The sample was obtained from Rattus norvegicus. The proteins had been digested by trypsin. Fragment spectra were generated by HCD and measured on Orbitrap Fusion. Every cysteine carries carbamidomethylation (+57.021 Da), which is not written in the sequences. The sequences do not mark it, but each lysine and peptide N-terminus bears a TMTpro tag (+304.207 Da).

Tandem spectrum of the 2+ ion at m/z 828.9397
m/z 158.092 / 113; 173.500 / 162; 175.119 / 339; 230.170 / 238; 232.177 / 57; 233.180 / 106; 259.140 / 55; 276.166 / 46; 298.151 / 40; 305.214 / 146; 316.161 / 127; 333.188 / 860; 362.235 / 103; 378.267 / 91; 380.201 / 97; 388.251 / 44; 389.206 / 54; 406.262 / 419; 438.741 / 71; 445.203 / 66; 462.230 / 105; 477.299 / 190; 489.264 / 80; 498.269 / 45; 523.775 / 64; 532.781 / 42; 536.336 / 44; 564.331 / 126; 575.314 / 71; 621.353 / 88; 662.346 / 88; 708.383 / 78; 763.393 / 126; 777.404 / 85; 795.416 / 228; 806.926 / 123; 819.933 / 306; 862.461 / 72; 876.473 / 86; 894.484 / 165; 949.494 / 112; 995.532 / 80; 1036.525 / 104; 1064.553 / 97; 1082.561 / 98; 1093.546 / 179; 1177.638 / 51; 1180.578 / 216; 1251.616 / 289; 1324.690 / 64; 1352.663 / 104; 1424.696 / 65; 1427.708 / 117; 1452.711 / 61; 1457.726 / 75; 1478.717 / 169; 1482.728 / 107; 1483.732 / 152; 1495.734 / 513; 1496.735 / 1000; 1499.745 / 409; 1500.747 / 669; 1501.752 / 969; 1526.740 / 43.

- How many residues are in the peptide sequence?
  Residue count: 14.

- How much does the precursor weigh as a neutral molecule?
  In daltons, 1655.865, from (m/z − 1.00728) × 2.

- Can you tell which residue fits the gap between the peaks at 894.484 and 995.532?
  Difference 101.048, in line with threonine (T) (residue mass 101.048).

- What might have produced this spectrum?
  TASGSSVTSLEGTR - 0.99

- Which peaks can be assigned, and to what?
  333.188 (y(3)) | 406.262 (b(1)) | 175.119 (y(1)) | 819.933 (parent-H2O 2+) | 1251.616 (y(13)) | 795.416 (b(6)) | 1180.578 (y(12)) | 477.299 (b(2)) | 1093.546 (y(11)) | 894.484 (b(7)) | 305.214 (intact tag) | 316.161 (y(3)-NH3) | 564.331 (b(3)) | 763.393 (y(7)) | 158.092 (y(1)-NH3) | 949.494 (y(9)) | 462.230 (y(4)) | 1036.525 (y(10)) | 1082.561 (b(9)) | 1064.553 (b(9)-H2O) | 378.267 (a(1)) | 662.346 (y(6)) | 621.353 (b(4)) | 876.473 (b(7)-H2O) | 777.404 (b(6)-H2O) | 995.532 (b(8)) | 708.383 (b(5)) | 862.461 (y(8)) | 575.314 (y(5)) | 445.203 (y(4)-NH3) | 1324.690 (b(11)) | 259.140 (y(2)-NH3) | 1177.638 (b(10)-H2O) | 276.166 (y(2)) | 536.336 (a(3))

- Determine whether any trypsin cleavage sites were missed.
  None were missed.

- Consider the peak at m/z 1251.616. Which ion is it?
  m/z 1251.616 = y(13); the last 13 residues (ASGSSVTSLEGTR), charge 1+.

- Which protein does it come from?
  Protein NDRG1 (Ndrg1, Q6JE36), residues 328 to 341 (shared; other genes: 1).